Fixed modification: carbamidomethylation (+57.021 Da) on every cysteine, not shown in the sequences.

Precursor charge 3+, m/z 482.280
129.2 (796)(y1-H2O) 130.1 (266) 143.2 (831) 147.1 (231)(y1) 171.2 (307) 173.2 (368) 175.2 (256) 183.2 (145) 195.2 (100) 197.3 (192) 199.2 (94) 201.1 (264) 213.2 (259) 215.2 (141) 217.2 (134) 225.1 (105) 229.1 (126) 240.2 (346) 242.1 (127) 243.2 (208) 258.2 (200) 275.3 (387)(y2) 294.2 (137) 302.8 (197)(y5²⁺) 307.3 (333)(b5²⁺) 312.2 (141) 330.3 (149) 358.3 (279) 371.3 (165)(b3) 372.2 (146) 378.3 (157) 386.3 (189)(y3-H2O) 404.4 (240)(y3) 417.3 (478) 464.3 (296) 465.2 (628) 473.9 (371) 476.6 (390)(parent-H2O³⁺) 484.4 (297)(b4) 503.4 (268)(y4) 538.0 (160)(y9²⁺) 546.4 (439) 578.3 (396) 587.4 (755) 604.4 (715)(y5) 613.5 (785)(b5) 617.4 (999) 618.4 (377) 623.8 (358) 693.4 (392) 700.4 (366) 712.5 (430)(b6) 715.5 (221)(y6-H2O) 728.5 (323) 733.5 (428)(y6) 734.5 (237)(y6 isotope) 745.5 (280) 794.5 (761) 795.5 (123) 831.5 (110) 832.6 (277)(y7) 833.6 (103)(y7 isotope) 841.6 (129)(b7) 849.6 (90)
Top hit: KLELEVETVEKK - 99%
PTMs: none | Molecular formula: C64H113N15O22 | Theoretical neutral mass: 1443.8185 Da | Bond coverage: 9 of 11 | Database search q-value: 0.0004 | Organism: Homo sapiens

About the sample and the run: Sample origin: Homo sapiens. Sample conditions: strain: HEK293T; material: cells; treatment: tandem affinity purification with SFB-TLK1 bait; extract: streptavidin and S-protein affinity purified complexes. Proteins were proteolysed with trypsin. The peptides were measured on Orbitrap Fusion Lumos. Fragment tolerance: 0.5 m/z.